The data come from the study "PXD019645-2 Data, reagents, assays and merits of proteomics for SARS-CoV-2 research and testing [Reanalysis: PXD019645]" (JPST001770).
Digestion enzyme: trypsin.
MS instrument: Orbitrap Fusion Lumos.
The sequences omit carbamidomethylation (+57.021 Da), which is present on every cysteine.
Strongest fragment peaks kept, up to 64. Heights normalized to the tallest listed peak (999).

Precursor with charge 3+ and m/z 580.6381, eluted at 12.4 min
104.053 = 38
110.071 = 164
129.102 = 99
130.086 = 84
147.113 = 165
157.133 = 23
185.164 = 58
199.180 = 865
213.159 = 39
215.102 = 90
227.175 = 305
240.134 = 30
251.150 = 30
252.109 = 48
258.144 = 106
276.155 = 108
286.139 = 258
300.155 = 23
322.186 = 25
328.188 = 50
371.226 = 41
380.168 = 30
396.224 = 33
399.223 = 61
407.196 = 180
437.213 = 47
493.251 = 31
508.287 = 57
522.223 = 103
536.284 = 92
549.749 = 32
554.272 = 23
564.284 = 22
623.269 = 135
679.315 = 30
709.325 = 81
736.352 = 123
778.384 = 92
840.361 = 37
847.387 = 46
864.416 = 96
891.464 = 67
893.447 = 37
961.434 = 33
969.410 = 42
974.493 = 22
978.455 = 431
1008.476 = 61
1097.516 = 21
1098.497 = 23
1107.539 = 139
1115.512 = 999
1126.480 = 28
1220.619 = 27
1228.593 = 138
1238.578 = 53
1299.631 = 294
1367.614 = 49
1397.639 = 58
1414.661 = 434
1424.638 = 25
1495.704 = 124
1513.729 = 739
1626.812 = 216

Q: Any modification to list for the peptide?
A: No, none.

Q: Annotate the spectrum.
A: 147.113 [y(1)], 276.155 [y(2)], 407.196 [y(3)], 522.223 [y(4)], 623.269 [y(5)], 736.352 [y(6)], 864.416 [y(7)], 978.455 [y(8)], 1115.512 [y(9)], 1228.593 [y(10)], 1299.631 [y(11)], 1414.661 [y(12)], 1513.729 [y(13)], 1626.812 [y(14)], 227.175 [b(2)], 129.102 [y(1)-H2O], 130.086 [y(1)-NH3], 258.144 [y(2)-H2O], 847.387 [y(7)-NH3], 961.434 [y(8)-NH3], 549.749 [y(9)-NH3(2+)], 1397.639 [y(12)-NH3], 199.180 [a(2)], 185.164 [int. LV-CO], 213.159 [int. LV], 215.102 [int. VD], 251.150 [int. IH], 252.109 [int. HN], 286.139 [int. VDA], 300.155 [int. DAI], 322.186 [int. AIH], 328.188 [int. LVD], 380.168 [int. HNQ], 399.223 [int. LVDA], 437.213 [int. DAIH], 493.251 [int. IHNQ], 104.053 [immonium M], 110.071 [immonium H]

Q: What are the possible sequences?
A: LLVDAIHNQLTDMEK
Reliability: 99%

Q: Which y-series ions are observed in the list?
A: y1, y2, y3, y4, y5, y6, y7, y8, y9, y10, y11, y12, y13 and y14.

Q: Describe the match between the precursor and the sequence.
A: Since the calculated m/z is 580.6381, the error works out to +0.1 ppm.